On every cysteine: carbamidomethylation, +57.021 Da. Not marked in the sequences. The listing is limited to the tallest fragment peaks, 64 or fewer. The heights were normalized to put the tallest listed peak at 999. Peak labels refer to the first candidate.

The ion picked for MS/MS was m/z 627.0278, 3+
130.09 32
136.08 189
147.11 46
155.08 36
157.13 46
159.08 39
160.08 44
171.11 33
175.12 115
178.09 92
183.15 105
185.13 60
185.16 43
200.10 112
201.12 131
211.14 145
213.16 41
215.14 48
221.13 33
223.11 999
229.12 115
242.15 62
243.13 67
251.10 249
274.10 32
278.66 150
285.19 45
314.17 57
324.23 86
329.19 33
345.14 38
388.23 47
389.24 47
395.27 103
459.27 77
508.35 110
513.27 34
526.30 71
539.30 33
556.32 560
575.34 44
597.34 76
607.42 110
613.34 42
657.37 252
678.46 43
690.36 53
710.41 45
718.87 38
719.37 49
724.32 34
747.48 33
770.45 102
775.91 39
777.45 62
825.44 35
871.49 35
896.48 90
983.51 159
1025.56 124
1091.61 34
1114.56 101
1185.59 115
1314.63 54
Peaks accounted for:
175.12  y1
388.23  y4
459.27  y5
556.32  y6
278.66  y6^2
657.37  y7
329.19  y7^2
770.45  y8
871.49  y9
211.14  b2
324.23  b3
395.27  b4
508.35  b5
607.42  b6
678.46  b7
539.30  y6-NH3
747.48  b8-H2O
1091.61  b12-H2O
183.15  a2
274.10  internal SAD
345.14  internal ASAD
Call: PLLALVASADGTLTPAAAAR (99%)
Modified residues: none
Monoisotopic mass: 1878.0575 Da
Error: +2.2 ppm
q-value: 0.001
Species: Myxococcus xanthus
Measured neutral mass: 1878.062 Da
Order taken from the database: P1-L2, S8-G11

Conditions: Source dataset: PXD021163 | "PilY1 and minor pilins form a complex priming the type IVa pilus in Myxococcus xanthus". In terms of species, the sample is from Myxococcus xanthus DK 1622. Recorded for this sample: strain: DK1622 derivative. Enzymatic digestion was performed using trypsin. Source instrument: Q Exactive.